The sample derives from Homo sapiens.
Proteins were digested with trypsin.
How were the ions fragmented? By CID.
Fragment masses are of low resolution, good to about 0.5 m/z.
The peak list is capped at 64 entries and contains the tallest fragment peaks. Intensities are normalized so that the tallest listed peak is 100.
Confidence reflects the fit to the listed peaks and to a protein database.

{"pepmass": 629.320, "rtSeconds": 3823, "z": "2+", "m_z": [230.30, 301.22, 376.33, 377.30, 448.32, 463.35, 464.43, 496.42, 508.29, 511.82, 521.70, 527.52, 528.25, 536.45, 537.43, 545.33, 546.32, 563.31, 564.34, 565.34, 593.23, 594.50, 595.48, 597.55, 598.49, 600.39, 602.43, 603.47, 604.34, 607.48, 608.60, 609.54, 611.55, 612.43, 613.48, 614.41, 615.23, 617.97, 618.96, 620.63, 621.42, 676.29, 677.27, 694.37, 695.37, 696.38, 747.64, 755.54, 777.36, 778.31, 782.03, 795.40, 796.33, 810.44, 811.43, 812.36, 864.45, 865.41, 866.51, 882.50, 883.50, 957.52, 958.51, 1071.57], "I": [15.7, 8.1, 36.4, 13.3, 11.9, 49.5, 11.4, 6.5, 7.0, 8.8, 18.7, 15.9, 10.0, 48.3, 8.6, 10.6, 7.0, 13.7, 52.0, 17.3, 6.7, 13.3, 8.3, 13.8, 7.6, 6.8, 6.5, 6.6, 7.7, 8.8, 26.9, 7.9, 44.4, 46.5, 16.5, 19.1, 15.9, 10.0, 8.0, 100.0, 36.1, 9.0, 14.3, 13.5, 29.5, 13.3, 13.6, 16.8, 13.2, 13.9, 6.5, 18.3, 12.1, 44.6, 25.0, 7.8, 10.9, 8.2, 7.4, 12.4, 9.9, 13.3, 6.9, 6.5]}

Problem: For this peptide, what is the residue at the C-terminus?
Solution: The residue is lysine (K).

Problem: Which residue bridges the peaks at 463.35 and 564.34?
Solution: The spacing comes out at 100.99. That corresponds to threonine (T), residue mass 101.05.

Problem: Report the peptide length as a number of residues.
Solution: 9 amino acid residues.

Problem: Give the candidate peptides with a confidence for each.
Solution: SVNFDMTSK(+229.16), probability 99%

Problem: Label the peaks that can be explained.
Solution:
  301.22 b3
  376.33 y1
  377.30 y1 iso1
  448.32 b4
  463.35 y2
  464.43 y2 iso1
  536.45 y7^2
  545.33 b5-H2O
  563.31 b5
  564.34 y3
  565.34 y3 iso1
  620.63 p-H2O^2
  676.29 b6-H2O
  677.27 b6-NH3
  694.37 b6
  695.37 y4
  696.38 y4 iso1
  777.36 b7-H2O
  778.31 b7-NH3
  795.40 b7
  796.33 b7 iso1
  810.44 y5
  811.43 y5 iso1
  864.45 b8-H2O
  882.50 b8
  957.52 y6
  958.51 y6 iso1
  1071.57 y7

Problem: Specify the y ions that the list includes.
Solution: y1, y2, y3, y4, y5, y6 and y7.

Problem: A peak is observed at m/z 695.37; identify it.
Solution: The peak at m/z 695.37 is the ion y4, which here means the last 4 residues (MTSK), charge 1+.

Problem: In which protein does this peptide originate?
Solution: Programmed cell death 6-interacting protein (PDCD6IP, Q8WUM4), residues 575 to 583.

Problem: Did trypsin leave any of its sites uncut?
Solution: None present.